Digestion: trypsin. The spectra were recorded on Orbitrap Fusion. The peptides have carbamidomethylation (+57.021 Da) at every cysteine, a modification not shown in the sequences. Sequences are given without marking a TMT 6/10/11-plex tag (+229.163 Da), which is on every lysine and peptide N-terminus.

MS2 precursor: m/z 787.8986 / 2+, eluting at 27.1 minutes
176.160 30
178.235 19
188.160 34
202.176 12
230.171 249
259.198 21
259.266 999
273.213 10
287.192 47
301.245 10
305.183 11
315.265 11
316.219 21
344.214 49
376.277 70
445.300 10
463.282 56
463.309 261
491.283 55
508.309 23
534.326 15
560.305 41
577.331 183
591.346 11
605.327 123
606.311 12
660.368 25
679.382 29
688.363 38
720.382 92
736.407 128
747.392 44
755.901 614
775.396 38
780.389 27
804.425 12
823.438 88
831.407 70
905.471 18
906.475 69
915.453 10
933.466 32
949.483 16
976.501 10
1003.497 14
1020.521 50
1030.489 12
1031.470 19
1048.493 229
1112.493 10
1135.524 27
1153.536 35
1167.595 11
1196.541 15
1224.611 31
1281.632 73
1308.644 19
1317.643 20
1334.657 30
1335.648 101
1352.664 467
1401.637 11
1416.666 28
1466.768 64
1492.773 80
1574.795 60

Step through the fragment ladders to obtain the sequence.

The neutral mass of the precursor (m/z 787.8986, 2+) is 1573.783 Da.

y ladder, read from the C-terminal end, beginning with water plus a proton (19.018):
y1 376.277: +357.259 = K(+229.16)
y2 463.309: +87.032 = S
y4 679.382: +216.073 = a gap consistent with D + T, or E + S
y5 736.407: +57.025 = G
y6 823.438: +87.031 = S
How far from the last y ion to MH+? 751.35 = residues left unassigned

b-ion ladder, read starting at the N-terminus, from a single proton (1.007):
b1 287.192: +286.185 = G with the terminal +229.16
b2 344.214: +57.022 = G
b3 491.283: +147.069 = F
b4 605.327: +114.044 = N
b? 1112.493: +507.166 = residues left unassigned
The last b ion falls 444.29 short of MH+ minus water, which corresponds to a gap consistent with K(+229.16) + S

b 605.327 plus y 823.438 differs from the neutral mass plus two protons by 147.03 = M(+15.99)

These singly charged ions give only part of the sequence: GGFNM[Oxidation]SG(216.073 Da)SK.

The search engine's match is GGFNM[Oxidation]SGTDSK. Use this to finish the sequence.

216.073: TD, 216.075 by calculation
Peptide mass: 1573.781 Da (calculated).

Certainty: 99%
Peak identities: tag ion (230.171) | a_1 (259.198) | b_1 (287.192) | a_2 (316.219) | b_2 (344.214) | y_1 (376.277) | y_2-H2O (445.300) | y_2 (463.309) | b_3 (491.283) | a_4 (577.331) | b_4 (605.327) | y_4 (679.382) | b_5-CH4SO (688.363) | y_5 (736.407) | p-CH4SO(2+) (755.901) | b_6-CH4SO (775.396) | y_6 (823.438) | y_7-CH4SO (906.475) | b_8-CH4SO (933.466) | y_8-CH4SO (1020.521) | b_9-CH4SO (1048.493) | b_9 (1112.493) | b_10-CH4SO (1135.524) | y_9-CH4SO (1167.595) | y_10-CH4SO (1224.611) | p (1574.795)